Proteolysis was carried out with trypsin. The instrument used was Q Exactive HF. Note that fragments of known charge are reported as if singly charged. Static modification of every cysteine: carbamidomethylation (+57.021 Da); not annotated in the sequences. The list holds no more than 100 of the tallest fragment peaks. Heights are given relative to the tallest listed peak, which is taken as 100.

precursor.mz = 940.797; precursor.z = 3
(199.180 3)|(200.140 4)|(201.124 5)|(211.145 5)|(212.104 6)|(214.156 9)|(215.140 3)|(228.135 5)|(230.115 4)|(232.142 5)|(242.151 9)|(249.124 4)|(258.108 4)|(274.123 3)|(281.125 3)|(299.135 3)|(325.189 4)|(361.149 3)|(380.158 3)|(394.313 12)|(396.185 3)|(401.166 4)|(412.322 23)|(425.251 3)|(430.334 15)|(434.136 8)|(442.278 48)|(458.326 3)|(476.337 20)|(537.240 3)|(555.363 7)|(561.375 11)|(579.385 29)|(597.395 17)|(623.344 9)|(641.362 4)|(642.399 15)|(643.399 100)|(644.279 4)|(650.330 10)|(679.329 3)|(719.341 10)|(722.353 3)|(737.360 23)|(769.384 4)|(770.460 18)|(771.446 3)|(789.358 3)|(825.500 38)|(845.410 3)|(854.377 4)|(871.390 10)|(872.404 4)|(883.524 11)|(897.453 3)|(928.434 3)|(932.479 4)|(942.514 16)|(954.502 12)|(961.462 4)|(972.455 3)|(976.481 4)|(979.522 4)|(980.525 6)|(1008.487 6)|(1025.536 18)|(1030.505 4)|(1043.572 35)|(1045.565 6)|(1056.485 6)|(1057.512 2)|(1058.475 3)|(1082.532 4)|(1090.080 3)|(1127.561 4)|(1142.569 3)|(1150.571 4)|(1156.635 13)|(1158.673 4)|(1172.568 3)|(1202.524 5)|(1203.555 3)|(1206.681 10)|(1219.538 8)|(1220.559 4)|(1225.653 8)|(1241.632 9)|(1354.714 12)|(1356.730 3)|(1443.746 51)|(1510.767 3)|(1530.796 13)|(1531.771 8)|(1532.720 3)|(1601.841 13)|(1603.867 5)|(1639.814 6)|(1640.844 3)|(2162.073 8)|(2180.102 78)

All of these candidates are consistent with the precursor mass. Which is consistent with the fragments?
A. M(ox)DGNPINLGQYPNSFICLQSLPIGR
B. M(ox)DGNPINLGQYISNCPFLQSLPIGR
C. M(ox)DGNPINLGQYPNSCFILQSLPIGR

M(ox)DGNPINLGQYPNSFICLQSLPIGR, labeled A. Counting the matched b and y ions gives 15 for A, 13 for B and 13 for C.

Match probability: 0.99
Peak annotations: 232.142 y2, 442.278 y4, 555.363 y5, 642.399 y6, 770.460 y7, 883.524 y8, 1043.572 y9, 1156.635 y10, 1601.841 y14, 434.136 b4, 644.279 b6, 871.390 b8, 928.434 b9, 1056.485 b10, 1219.538 b11, 425.251 y4-17, 1025.536 y9-18, 854.377 b8-17, 1202.524 b11-17, 281.125 internal PNS-18, 299.135 internal PNS, 325.189 internal NPI